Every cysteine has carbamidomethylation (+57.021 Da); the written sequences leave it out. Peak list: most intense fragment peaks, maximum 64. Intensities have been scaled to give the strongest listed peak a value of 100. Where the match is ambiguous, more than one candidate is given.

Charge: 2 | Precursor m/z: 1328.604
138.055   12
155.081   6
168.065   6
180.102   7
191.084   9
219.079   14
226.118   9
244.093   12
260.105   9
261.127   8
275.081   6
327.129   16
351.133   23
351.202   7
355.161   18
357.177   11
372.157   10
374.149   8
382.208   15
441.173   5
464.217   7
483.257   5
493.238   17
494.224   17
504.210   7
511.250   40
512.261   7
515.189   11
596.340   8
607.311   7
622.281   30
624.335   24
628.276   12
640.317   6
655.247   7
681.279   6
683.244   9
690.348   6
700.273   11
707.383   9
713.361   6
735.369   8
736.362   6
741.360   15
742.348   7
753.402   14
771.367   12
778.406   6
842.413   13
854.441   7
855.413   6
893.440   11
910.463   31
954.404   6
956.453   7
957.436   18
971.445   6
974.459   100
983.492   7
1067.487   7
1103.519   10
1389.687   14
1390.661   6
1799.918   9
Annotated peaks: 260.105 b2, 327.129 int(NPD), 351.133 y3, 355.161 int(PQE), 357.177 int(LNE), 374.149 b3, 382.208 int(PGLN), 441.173 int(NPDN), 464.217 y4, 504.210 int(NEIM[Oxidation]), 511.250 int(PGLNE), 515.189 int(PQEC), 624.335 int(PGLNEI), 628.276 int(PQECL), 681.279 int(PDNPQE), 683.244 b6-NH3, 700.273 b6, 741.360 int(PQECLL), 910.463 y9-CH4SO, 956.453 y9-H2O, 957.436 y9-NH3, 974.459 y9
Top hit: VCNPDNPQECLLLEPGLNEIM[Oxidation]AN
Match probability: 0.90
Runners-up: none in contention
Modifications: oxidation on M21
Formula: C110H178N30O40S3
Calculated monoisotopic mass: 2655.1979 Da
Neutral mass: 2655.193 Da
Order not fixed by the main ion series: V1-C2, P4-N6, P7-E14, P15-E19, M21-N23

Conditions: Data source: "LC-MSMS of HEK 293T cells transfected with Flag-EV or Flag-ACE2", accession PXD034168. The sample was obtained from Homo sapiens. Recorded for this sample: strain: HEK293T; material: cell lysate; genotype: Flag-ACE2 overexpression; treatment: bait: Flag-ACE2; extract: anti-FLAG M2 immunoprecipitation, whole gel lane. Proteins were proteolysed with trypsin. The spectra come from Q Exactive HF, and fragmentation was by HCD.